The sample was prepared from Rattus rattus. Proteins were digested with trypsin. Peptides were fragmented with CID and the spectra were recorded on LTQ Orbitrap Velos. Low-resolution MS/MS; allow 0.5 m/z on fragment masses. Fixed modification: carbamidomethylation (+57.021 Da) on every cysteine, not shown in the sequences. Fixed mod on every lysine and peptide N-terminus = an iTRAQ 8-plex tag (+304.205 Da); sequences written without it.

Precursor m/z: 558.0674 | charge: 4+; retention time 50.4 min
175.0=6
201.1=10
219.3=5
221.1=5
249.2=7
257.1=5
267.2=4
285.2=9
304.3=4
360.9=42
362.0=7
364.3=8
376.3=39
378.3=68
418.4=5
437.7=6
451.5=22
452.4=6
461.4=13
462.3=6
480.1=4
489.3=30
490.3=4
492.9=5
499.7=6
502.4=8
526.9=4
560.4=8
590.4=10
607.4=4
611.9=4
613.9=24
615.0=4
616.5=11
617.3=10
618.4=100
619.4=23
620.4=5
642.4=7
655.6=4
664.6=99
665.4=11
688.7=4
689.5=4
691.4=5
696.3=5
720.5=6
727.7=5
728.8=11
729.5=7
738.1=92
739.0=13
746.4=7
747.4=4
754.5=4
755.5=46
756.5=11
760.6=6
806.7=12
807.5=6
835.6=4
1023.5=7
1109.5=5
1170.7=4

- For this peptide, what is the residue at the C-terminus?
  R = arginine.

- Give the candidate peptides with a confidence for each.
  ALEHFTDLYDIKR
Confidence in the match: confident, 99%

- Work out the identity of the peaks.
    175.0 y(1)
  304.3 y(2)²⁺
  360.9 y(3)²⁺
  376.3 b(1)
  378.3 b(4)²⁺
  418.4 y(4)²⁺
  461.4 a(2)
  489.3 b(2)
  490.3 b(2) M+1
  502.4 b(6)²⁺
  590.4 a(3) or y(2)-NH3
  607.4 y(2)
  613.9 y(7)²⁺
  616.5 b(8)²⁺
  618.4 b(3)
  619.4 b(3) M+1
  664.6 y(8)²⁺
  720.5 y(3)
  738.1 y(9)²⁺
  755.5 b(4) or b(10)²⁺
  806.7 y(10)²⁺
  835.6 y(4)

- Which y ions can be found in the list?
  y1, y2, y3, y4, y7, y8, y9 and y10.

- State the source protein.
  Clathrin heavy chain 1 (Cltc, P11442, Rattus norvegicus), residues 626 to 638.

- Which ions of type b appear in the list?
  b1, b2, b3, b4, b6 and b8.

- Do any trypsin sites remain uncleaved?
  It contains 1, located after K12.